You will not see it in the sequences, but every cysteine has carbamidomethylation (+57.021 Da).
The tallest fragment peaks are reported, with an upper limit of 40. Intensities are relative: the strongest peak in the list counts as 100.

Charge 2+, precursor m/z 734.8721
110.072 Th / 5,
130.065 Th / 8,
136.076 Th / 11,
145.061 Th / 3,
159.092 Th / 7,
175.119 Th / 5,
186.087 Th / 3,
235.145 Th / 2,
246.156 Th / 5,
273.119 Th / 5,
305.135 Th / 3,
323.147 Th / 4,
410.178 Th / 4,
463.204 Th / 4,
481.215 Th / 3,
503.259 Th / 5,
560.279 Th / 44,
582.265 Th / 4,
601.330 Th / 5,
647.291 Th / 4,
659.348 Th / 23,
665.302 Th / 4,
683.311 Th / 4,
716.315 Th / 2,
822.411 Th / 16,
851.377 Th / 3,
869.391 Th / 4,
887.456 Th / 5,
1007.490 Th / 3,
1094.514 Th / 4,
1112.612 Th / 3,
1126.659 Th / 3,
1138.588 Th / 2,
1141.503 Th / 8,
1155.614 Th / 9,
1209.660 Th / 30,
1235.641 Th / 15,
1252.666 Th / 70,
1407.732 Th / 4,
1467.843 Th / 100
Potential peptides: {"DTPPK[+43.0058]SAQPSLER": "35%", "anything else": "65%"}
Fragment assignments:
175.119 → y1
601.330 → y5
887.456 → y8
1138.588 → y10-NH3
1155.614 → y10
1235.641 → y11-NH3
1252.666 → y11

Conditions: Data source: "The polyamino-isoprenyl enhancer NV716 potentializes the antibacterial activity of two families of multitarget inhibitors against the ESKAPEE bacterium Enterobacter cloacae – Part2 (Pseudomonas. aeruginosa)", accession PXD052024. This sample is of Pseudomonas aeruginosa BWHPSA046 origin. Conditions of this sample: strain: PAO1; material: total cell lysate; extract: streptavidin enrichment of desthiobiotin-clicked proteins. Proteins were digested with trypsin. Instrument = Q Exactive Plus. The software merged each recognised isotope cluster into one peak at charge 1.